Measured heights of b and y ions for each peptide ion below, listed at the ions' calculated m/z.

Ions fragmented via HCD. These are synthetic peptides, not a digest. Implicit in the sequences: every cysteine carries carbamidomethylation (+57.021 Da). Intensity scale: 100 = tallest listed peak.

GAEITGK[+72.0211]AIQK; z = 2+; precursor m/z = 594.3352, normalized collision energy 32
129.0659	74	b(2)
147.1128	81	y(1)
258.1085	100	b(3)
275.1714	20	y(2)
330.2080	1	y(5)++
365.1925	1	b(7)++
371.1925	6	b(4)
388.2554	19	y(3)
409.2425	4	y(7)++
459.2926	18	y(4)
465.7846	2	y(8)++
472.2402	20	b(5)
529.2617	1	b(6)
659.4086	6	y(5)
716.4301	65	y(6)
729.3777	4	b(7)
800.4149	2	b(8)
817.4778	98	y(7)
913.4989	2	b(9)
930.5618	26	y(8)
1059.6045	3	y(9)

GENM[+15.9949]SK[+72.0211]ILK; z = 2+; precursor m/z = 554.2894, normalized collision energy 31
147.1128	100	y(1)
187.0713	60	b(2)
260.1969	57	y(2)
301.1143	22	b(3)
330.7182	1	y(5)++
373.2809	23	y(3)
404.2359	6	y(6)++
448.1497	5	b(4)
461.2573	29	y(7)++
535.1817	2	b(5)
573.3970	18	y(4)
660.4291	54	y(5)
735.2978	2	b(6)
807.4645	32	y(6)
848.3818	3	b(7)
921.5074	38	y(7)
961.4659	2	b(8)
1050.5499	1	y(8)

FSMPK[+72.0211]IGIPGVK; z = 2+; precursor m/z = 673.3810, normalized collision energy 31
147.1128	26	y(1)
235.1077	43	b(2)
303.2027	3	y(3)
400.2554	44	y(4)
442.2842	5	y(8)++
473.7570	3	b(8)++
490.8106	100	y(9)++
556.3308	9	y(10)++
570.3610	34	y(6)
683.4450	34	y(7)
833.4226	1	b(7)
883.5612	10	y(8)
980.6139	43	y(9)
1111.6544	5	y(10)

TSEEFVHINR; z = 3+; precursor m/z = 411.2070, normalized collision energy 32
175.1190	26	y(1)
189.0870	61	b(2)
201.6266	1	y(3)++
270.1561	53	y(4)++
289.1619	29	y(2)
318.1296	1	b(3)
319.6903	15	y(5)++
393.2245	38	y(6)++
402.2459	56	y(3)
415.6876	1	b(7)++
457.7458	34	y(7)++
522.2671	35	y(8)++
529.2511	1	b(9)++
539.3049	100	y(4)
565.7831	33	y(9)++
594.2406	1	b(5)
638.3733	44	y(5)
693.3090	1	b(6)
785.4417	26	y(6)
914.4843	17	y(7)
1043.5269	1	y(8)

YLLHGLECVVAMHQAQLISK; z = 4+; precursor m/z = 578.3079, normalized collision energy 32
147.1128	42	y(1)
234.1448	83	y(2)
277.1547	41	b(2)
347.2289	12	y(3)
349.2052	9	b(6)++
390.2387	5	b(3)
394.2372	1	y(7)++
409.2289	9	y(11)+++
413.7265	2	b(7)++
460.3130	14	y(4)
462.7667	29	y(8)++
493.7419	25	b(8)++
527.2977	5	b(4)
563.8055	49	y(10)++
584.3191	6	b(5)
588.3715	2	y(5)
613.3397	100	y(11)++
628.3288	2	b(11)++
640.9976	17	y(17)+++
659.4086	8	y(6)
662.8739	11	y(12)++
678.6923	8	y(18)+++
697.4032	26	b(6)
716.3870	21	y(19)+++
742.8892	25	y(13)++
787.4672	32	y(7)
807.4105	21	y(14)++
826.4457	36	b(7)
892.4633	36	y(16)++
924.5261	19	y(8)
986.4764	23	b(8)
1055.5667	18	y(9)
1126.6038	4	y(10)
1184.6133	9	b(10)
1225.6721	2	y(11)

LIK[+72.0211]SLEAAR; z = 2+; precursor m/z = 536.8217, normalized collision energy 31
175.1190	25	y(1)
227.1754	18	b(2)
246.1561	2	y(2)
314.2074	7	b(5)++
317.1932	11	y(3)
423.7376	22	y(7)++
427.2915	11	b(3)
446.2358	15	y(4)
449.7658	1	b(8)++
480.2797	9	y(8)++
514.3235	3	b(4)
559.3198	18	y(5)
627.4076	1	b(5)
646.3519	83	y(6)
756.4502	1	b(6)
846.4680	100	y(7)
959.5520	6	y(8)

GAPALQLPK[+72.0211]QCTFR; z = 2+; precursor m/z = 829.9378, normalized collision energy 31
129.0659	6	b(2)
175.1190	52	y(1)
226.1186	46	b(3)
297.1557	49	b(4)
410.2398	100	b(5)
423.2350	8	y(3)
538.2984	22	b(6)
651.3824	19	b(7)
681.8635	4	y(10)++
742.8820	8	b(13)++
765.9085	1	y(12)++
911.4404	3	y(6)
1076.6099	1	b(10)
1484.7566	2	b(13)